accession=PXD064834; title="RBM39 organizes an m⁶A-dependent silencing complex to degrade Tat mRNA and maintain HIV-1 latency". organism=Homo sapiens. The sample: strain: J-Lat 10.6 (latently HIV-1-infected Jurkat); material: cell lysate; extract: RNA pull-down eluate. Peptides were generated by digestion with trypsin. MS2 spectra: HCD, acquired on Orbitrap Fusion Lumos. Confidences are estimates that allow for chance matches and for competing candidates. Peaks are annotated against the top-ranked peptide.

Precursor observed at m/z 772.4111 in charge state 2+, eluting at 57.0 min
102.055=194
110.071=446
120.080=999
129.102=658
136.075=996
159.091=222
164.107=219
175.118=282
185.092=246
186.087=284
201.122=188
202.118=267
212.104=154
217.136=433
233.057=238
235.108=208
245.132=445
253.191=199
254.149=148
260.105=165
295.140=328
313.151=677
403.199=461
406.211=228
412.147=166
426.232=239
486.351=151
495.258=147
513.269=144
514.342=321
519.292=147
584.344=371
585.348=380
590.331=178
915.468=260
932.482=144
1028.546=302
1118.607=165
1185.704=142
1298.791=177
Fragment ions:
406.211  y3
519.292  y4
590.331  y5
1118.607  y11
185.092  b2
313.151  b3
426.232  b4
513.269  b5
129.102  y1-H2O
295.140  b3-H2O
495.258  b5-H2O
102.055  immonium E
Interpretation: [+27.9949]-VGQLSEGAIAAIMQK (confidence 85%); else another sequence or form (confidence 15%)
Modifications: formylation on the N-terminus
Formula: C66H114N18O22S
Theoretical neutral mass: 1542.8076 Da
Precursor error: +0.0 ppm
Intensity explained: 28%
Protein: Replication protein A 70 kDa DNA-binding subunit (RPA1, P27694)
Protein positions: 2-16
Protein's organism: Homo sapiens
Neutral mass: 1542.808 Da
Order not fixed by the main ion series: V1-G2, E6-A10, M13-K15